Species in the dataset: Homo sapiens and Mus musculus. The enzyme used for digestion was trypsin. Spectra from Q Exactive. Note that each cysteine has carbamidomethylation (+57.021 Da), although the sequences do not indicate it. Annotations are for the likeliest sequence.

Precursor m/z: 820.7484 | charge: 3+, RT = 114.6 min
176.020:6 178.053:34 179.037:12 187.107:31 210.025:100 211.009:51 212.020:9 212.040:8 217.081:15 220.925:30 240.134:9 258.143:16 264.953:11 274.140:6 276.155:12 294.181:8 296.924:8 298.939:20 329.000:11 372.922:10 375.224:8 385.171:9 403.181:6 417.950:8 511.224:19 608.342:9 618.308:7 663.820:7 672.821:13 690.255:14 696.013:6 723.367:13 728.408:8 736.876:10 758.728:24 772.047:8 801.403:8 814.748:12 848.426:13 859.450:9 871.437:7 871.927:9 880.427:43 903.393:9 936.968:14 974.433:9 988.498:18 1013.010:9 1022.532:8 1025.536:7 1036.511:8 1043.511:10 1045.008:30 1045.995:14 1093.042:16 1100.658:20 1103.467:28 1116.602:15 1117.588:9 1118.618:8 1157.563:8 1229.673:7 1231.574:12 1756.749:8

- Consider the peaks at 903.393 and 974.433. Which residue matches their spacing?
  A difference of 71.040 is observed; it matches alanine (A), residue mass 71.037.

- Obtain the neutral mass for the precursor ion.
  First m/z − 1.00728, then × 3: 2459.223 Da.

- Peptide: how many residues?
  Residue count: 20.

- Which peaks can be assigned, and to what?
  258.143 -> y2-H2O, 276.155 -> y2, 375.224 -> y3, 618.308 -> y5, 663.820 -> b11-H2O^2, 672.821 -> b11^2, 736.876 -> b12^2, 801.403 -> b13^2, 814.748 -> prec-H2O^3, 859.450 -> y7, 903.393 -> b7, 974.433 -> b8, 988.498 -> y8, 1043.511 -> b17^2, 1093.042 -> b18^2, 1103.467 -> b9, 1116.602 -> y9, 1157.563 -> b19^2, 1229.673 -> y10, 1231.574 -> b10

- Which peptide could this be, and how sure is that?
  1. VREMEEEAEKLKELQNEVEK (confidence 99%)

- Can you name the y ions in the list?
  y2, y3, y5, y7, y8, y9 and y10.